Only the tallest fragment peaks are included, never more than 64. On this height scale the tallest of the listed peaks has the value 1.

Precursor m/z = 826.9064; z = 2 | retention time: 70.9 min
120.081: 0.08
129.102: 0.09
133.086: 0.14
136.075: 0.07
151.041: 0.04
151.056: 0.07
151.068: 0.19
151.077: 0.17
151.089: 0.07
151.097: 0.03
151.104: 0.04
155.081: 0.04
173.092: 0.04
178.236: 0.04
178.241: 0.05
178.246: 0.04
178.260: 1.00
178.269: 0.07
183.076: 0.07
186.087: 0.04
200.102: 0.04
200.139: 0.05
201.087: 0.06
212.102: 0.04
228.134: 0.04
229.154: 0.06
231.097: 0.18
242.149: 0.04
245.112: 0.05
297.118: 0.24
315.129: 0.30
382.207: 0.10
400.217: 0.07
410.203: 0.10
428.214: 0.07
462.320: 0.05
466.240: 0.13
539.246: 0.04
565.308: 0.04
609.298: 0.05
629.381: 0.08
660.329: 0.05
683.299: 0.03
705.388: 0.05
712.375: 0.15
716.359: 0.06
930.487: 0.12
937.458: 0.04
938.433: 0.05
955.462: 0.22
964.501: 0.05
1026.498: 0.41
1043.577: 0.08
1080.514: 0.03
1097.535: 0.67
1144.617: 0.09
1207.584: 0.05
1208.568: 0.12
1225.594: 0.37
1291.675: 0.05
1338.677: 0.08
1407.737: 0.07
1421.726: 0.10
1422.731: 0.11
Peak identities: 466.240 (y4) | 565.308 (y5 +V) | 712.375 (y6 +F) | 955.462 (y8 +QD) | 1026.498 (y9 +A) | 1097.535 (y10 +A) | 1225.594 (y11 +Q) | 1338.677 (y12 +L) | 201.087 (b2 +EA) | 315.129 (b3 +N) | 428.214 (b4 +L) | 937.458 (y8-H2O) | 938.433 (y8-NH3) | 1080.514 (y10-NH3) | 1207.584 (y11-H2O) | 1208.568 (y11-NH3) | 183.076 (b2-H2O) | 297.118 (b3-H2O) | 410.203 (b4-H2O) | 539.246 (b5-NH3) | 609.298 (b6-H2O) | 173.092 (a2) | 400.217 (a4) | 186.087 (internal AN) | 200.102 (internal QA) | 200.139 (internal NL-CO) | 228.134 (internal NL) | 242.149 (internal LQ) | 120.081 (Imm-F)
Sequence: EANLQAAQDFVRGFS
Probability correct: 99%
PTMs: none; Formula: C72H109N21O24; Error: +1.7 ppm; Share of listed intensity explained: 51%; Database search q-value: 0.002; Organism: Homo sapiens; Precursor neutral mass: 1651.798 Da

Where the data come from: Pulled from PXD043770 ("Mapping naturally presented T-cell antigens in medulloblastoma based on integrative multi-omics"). Sample from Homo sapiens. The sample: material: brain tumor tissue; clinical group: medulloblastoma; extract: HLA class II immunoprecipitation (Tü39 and L243). Was there a digestion step? No, the peptides were measured without protease treatment. The spectra come from Orbitrap Fusion Lumos, and fragmentation was by HCD.